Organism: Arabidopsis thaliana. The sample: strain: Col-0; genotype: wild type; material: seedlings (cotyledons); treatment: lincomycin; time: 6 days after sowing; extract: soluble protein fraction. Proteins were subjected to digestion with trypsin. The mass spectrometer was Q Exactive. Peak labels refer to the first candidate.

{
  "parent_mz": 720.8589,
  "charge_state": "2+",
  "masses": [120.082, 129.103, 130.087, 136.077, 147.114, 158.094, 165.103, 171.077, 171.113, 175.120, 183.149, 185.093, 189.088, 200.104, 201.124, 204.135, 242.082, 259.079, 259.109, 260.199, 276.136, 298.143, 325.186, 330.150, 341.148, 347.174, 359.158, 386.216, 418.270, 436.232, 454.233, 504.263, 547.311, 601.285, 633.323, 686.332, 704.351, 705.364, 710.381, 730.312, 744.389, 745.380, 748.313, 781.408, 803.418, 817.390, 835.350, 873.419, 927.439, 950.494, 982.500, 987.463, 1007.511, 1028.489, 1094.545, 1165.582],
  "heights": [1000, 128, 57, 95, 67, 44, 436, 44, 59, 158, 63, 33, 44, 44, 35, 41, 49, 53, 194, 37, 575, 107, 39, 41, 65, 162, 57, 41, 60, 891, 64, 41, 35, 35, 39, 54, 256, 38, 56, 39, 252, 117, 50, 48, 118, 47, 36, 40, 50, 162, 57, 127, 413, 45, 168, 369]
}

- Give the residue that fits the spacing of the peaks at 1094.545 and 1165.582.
  Peak-to-peak difference 71.037; matches alanine (A), residue mass 71.037.

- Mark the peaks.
  m/z 147.114: y1 +K
m/z 260.199: y2 +I
m/z 418.270: y4 +SA
m/z 547.311: y5 +E
m/z 710.381: y6 +Y
m/z 781.408: y7 +A
m/z 1007.511: y9 +PE
m/z 504.263: y9^2
m/z 1094.545: y10 +S
m/z 1165.582: y11 +A
m/z 276.136: b2 +FQ
m/z 347.174: b3 +A
m/z 129.103: y1-H2O
m/z 130.087: y1-NH3
m/z 259.109: b2-NH3
m/z 330.150: b3-NH3
m/z 185.093: SP internal
m/z 200.104: QA internal
m/z 298.143: PEA internal
m/z 120.082: imm. F
m/z 136.077: imm. Y

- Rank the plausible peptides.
  #1 FQASPEAYESAIK (confident, 99%)

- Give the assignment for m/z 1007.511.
  What appears at m/z 1007.511 is y9, namely the last 9 residues (PEAYESAIK), charge 1+.

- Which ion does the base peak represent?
  m/z 120.082 is imm. F: the immonium ion of phenylalanine.